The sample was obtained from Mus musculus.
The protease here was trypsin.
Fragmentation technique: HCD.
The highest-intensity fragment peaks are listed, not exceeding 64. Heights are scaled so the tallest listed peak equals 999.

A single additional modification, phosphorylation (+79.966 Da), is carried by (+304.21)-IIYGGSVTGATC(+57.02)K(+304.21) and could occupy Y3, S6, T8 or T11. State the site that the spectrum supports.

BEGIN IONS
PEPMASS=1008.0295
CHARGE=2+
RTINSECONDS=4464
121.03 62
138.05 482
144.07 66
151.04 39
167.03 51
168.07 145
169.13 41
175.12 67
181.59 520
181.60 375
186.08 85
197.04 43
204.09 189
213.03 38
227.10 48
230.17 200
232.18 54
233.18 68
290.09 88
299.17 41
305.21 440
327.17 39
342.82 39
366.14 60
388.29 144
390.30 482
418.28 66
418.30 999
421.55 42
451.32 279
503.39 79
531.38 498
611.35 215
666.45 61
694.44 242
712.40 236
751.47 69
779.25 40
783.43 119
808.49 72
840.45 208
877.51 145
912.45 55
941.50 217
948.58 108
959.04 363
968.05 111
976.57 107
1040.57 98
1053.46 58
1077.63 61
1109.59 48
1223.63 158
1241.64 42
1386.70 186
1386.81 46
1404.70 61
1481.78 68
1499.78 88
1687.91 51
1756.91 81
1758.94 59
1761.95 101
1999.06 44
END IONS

It is on S6, making the peptide (+304.21)-IIYGGS(+79.97)VTGATC(+57.02)K(+304.21). Supporting ion data: y6 at 941.50 and y7 at 1040.57. Fit: S6, not T8. Placement on S6 fits b3 at 694.44, b4 at 751.47 and b5 at 808.49; placement on Y3 does not. What is seen for y3 at 712.40, y5 at 840.45 and y6 at 941.50 fits S6 and does not fit T11.

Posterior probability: 99%
Matched peaks: intact tag (305.21); a1 (390.30); b1 (418.30); y1 (451.32); a2 (503.39); b2 (531.38); y2 (611.35); a3 (666.45); b3 (694.44); y3 (712.40); b4 (751.47); y4 (783.43); b5 (808.49); y5 (840.45); b6-H3PO4 (877.51); y6 (941.50); precursor-H3PO4++ (959.04); b7-H3PO4 (976.57); y7 (1040.57); b8-H3PO4 (1077.63); y8-H3PO4 (1109.59); y10-H3PO4 (1223.63); b11-H2O (1386.70); b11 (1404.70); y12-H3PO4 (1499.78)